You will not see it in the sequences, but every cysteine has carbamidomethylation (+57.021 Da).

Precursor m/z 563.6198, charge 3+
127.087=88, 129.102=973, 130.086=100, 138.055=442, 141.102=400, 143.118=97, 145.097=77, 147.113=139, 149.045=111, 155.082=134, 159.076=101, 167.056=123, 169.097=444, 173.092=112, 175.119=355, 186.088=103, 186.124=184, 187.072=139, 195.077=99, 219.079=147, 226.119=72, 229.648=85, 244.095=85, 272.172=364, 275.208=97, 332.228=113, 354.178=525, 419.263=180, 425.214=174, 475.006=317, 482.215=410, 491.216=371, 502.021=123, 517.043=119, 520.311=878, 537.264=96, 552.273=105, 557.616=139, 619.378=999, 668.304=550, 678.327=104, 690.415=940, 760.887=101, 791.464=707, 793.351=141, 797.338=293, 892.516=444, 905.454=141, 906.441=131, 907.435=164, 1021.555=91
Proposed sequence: PAGQAGGEETTAVTSGKK [99%]
Mods: none | Chemical formula: C69H117N21O28 | Calculated monoisotopic mass: 1687.8377 Da | Precursor error: -0.1 ppm | Bonds covered: 14 of 17
Annotated peaks: 619.378 y6; 129.102 y1-18; 690.415 y7; 520.311 y5; 791.464 y8; 668.304 b8; 354.178 b4; 169.097 b2; 892.516 y9; 141.102 a2; 797.338 b9; 186.124 internal-GK; 419.263 y4; 425.214 b5; 187.072 internal-GE; 557.616 precursor-18^3; 147.113 y1; 155.082 internal-TA-18; 332.228 y3; 173.092 internal-TA; 186.088 internal-GQ; 760.887 y16^2; 159.076 internal-GE-28; 130.086 y1-17; 275.208 y2; 1021.555 y10; 244.095 internal-GGE; 145.097 internal-TA-28; 226.119 b3

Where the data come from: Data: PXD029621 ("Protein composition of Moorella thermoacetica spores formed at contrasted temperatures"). Sample organism: Moorella thermoacetica ATCC 39073. The study asks how sporulation temperature affects the structure and protein composition of Moorella thermoacetica spores. Spores were produced at the optimal (55 °C) or low-limit (45 °C) temperature, and total spore protein extracts were compared by label-free shotgun proteomics on three biological replicates per temperature. Recorded for this sample: strain: ATCC 39073; material: spores; treatment: sporulation at 55 °C; medium: meat liver agar; extract: total spore protein extract. Protease for the digest: trypsin. Recorded with HCD fragmentation (instrument: Exactive Plus).